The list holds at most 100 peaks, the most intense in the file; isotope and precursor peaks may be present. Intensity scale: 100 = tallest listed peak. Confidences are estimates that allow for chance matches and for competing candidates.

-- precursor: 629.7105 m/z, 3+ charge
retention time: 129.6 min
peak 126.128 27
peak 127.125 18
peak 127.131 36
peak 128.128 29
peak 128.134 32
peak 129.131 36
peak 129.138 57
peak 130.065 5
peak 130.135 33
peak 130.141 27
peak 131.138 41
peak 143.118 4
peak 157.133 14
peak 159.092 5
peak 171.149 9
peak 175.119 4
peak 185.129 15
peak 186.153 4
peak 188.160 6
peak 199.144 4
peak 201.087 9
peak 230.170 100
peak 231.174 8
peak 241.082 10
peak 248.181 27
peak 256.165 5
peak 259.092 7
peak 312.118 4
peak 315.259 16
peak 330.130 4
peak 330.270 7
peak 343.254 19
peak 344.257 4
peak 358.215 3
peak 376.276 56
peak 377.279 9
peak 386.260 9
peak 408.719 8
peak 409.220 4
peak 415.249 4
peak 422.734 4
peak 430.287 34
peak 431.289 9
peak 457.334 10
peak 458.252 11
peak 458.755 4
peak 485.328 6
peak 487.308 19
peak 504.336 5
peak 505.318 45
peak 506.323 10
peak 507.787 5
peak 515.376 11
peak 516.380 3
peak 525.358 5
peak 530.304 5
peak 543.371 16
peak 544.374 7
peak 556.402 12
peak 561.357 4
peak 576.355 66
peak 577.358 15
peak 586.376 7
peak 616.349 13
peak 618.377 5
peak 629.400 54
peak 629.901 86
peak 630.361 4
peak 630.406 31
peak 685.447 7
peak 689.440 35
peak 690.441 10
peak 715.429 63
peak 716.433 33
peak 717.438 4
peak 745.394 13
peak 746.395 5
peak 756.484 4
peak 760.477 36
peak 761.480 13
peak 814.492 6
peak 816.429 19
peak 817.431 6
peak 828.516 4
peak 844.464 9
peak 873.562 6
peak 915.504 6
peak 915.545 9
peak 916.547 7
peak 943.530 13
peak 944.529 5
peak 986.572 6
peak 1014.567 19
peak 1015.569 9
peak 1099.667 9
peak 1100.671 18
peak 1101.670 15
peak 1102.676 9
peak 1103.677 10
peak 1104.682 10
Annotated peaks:
- y1 +K(tmt), 376.276
- y2 +E, 505.318
- y3 +A, 576.355
- y4 +L, 689.440
- y5 +A, 760.477
- y6 +I, 873.562
- b2 +VV, 199.144
- b3 +K(tmt), 556.402
- b4 +E, 685.447
- b5 +E, 814.492
- b6 +E, 943.530
- b7 +A, 1014.567
- b7++, 507.787
- y2-H2O, 487.308
- a2, 171.149
- a7, 986.572
- internal AIA, 256.165
- internal EEA-H2O, 312.118
- internal EEA, 330.130
- internal VK(tmt)E, 586.376
- internal K(tmt)EE, 616.349
- internal K(tmt)EEE, 745.394
- whole tag, 230.170
- tag reporter, 126.128
- tag reporter, 127.125
- tag reporter, 127.131
- tag reporter, 128.128
- tag reporter, 128.134
- tag reporter, 129.131
- tag reporter, 129.138
- tag reporter, 130.135
- tag reporter, 130.141
- tag reporter, 131.138
- whole tag 13C, 231.174
- y1 13C, 377.279
- y2 13C, 506.323
- y3 13C, 577.358
- y4 13C, 690.441
- internal K(tmt)EEE 13C, 746.395
- y5 13C, 761.480
- b6 13C, 944.529
- b7 13C, 1015.569
Leading candidate: VVK(tmt)EEEAIALAEK(tmt)
Est. probability: 99%
Precursor mass error: -1.8 ppm | Bond coverage: 11 of 12 | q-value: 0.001 | Protein: Ras-related protein Rab-27A (RAB27A, P51159) | Organism: Homo sapiens | Measured neutral mass: 1886.110 Da

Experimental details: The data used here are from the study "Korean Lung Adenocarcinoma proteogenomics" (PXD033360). Origin (species): Homo sapiens. Recorded for this sample: material: lung tissue; clinical group: never-smoker lung adenocarcinoma without EGFR or ALK alteration; extract: tryptic peptides, high-pH reversed-phase fraction, global proteome; fraction: 22. Protease used: trypsin. Precursors were fragmented using HCD; instrument: Q Exactive.